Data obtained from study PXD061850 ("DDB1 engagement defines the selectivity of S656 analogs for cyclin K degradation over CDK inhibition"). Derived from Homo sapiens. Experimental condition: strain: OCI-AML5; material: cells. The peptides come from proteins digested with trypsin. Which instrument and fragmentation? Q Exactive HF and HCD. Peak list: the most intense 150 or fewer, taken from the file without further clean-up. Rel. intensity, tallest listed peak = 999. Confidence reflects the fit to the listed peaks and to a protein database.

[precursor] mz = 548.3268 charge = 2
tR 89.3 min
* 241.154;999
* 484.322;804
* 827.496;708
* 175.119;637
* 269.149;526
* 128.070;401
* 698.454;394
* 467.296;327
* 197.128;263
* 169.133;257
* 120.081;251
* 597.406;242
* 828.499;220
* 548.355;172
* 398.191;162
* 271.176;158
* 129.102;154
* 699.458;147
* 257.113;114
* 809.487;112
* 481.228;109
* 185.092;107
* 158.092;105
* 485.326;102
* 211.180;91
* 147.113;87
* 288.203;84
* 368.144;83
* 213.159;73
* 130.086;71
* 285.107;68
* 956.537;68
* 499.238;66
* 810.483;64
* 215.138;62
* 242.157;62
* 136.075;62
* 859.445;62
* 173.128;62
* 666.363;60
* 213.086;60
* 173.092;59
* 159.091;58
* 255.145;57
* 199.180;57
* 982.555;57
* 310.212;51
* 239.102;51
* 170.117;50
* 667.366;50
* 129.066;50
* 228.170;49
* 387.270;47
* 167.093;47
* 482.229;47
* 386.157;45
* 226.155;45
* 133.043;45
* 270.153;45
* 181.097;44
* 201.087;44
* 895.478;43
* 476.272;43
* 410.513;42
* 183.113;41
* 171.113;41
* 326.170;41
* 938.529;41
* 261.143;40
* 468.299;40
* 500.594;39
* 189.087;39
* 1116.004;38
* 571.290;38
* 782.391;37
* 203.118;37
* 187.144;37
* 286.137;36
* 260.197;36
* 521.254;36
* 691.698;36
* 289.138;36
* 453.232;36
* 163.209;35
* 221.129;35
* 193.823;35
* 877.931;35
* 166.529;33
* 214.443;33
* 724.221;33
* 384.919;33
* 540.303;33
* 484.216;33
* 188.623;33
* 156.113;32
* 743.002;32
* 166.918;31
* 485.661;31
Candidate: [Delta:H(2)C(2)]-LEETLPVIR (high)
Precursor error: +5.0 ppm | Bonds covered: 8 of 8 | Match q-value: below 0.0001 | Protein: ATPase GET3 (GET3, O43681) | Position in protein: 222-230 | Organism: Homo sapiens | Residues the ladder does not order: none
Ion assignments: y1-NH3 158.092, int. PV-CO 169.133, y1 175.119, int. TL-CO 187.144, int. PV 197.128, int. VI 213.159, int. TL 215.138, a2 241.154, a2 isotope 242.157, b2 269.149, b2 isotope 270.153, y2-NH3 271.176, y2 288.203, int. LPV 310.212, y3 387.270, b3 398.191, y4-NH3 467.296, y4-NH3 isotope 468.299, b4-H2O 481.228, b4-H2O isotope 482.229, y4 484.322, y4 isotope 485.326, b4 499.238, y5 597.406, y6 698.454, y6 isotope 699.458, y7-H2O 809.487, y7 827.496, y7 isotope 828.499, y8-H2O 938.529, y8 956.537